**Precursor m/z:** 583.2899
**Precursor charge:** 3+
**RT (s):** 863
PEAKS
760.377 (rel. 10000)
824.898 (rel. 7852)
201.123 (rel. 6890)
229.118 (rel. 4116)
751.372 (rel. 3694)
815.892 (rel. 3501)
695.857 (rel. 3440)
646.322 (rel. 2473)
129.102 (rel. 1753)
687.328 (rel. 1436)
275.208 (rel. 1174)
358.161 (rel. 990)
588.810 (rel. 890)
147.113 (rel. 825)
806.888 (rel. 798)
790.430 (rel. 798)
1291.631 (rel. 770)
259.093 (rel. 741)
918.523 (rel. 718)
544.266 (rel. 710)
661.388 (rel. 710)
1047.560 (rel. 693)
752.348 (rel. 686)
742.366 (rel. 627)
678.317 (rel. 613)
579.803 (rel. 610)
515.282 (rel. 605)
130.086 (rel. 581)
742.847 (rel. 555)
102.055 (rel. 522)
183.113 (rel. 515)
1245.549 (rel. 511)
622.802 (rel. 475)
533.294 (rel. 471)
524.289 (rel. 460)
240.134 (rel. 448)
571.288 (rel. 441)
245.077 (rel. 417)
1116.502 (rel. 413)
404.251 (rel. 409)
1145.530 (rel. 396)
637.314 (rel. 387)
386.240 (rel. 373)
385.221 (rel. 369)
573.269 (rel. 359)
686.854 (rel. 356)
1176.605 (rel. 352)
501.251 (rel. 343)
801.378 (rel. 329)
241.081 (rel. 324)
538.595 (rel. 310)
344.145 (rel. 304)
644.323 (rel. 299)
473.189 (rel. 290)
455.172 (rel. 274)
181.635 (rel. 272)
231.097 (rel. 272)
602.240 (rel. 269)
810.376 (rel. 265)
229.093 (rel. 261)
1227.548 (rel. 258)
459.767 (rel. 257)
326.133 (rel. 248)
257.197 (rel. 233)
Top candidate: VEEVDEEKEKEEKK
Assignment confidence: 99%
Mods: none | Formula: C73H122N18O31 | Calculated monoisotopic mass: 1746.8523 Da | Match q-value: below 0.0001 | Neutral mass: 1746.848 Da | Order not shown by the fragments: none
Identified fragments: 102.055 [E immonium] | 129.102 [y1-H2O] | 130.086 [y1-NH3] | 147.113 [y1] | 201.123 [a2] | 229.118 [b2] | 231.097 [internal EE-CO] | 241.081 [internal EE-H2O] | 245.077 [internal DE] | 257.197 [y2-H2O] | 259.093 [internal EE] | 275.208 [y2] | 326.133 [internal EVD-H2O] | 344.145 [internal EVD] | 358.161 [b3] | 386.240 [y3-H2O] | 404.251 [y3] | 459.767 [y7++] | 473.189 [internal EEVD] | 515.282 [y4-H2O] | 524.289 [y8++] | 533.294 [y4] | 579.803 [y9-H2O++] | 588.810 [y9++] | 637.314 [y10-H2O++] | 646.322 [y10++] | 661.388 [y5] | 686.854 [y11-H2O++] | 695.857 [y11++] | 751.372 [y12-H2O++] | 760.377 [y12++] | 790.430 [y6] | 801.378 [b13++] | 815.892 [y13-H2O++] | 824.898 [y13++] | 918.523 [y7] | 1047.560 [y8] | 1176.605 [y9] | 1291.631 [y10]

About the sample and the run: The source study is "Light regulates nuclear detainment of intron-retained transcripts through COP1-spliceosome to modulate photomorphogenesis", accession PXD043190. The sample is from Arabidopsis thaliana. Recorded for this sample: genotype: DCS2 overexpression (YFP tag); treatment: immunoprecipitation bait DCS2 (YFP tag). The protein sample was treated with trypsin for digestion. Instrument: Orbitrap Fusion; fragmentation: HCD.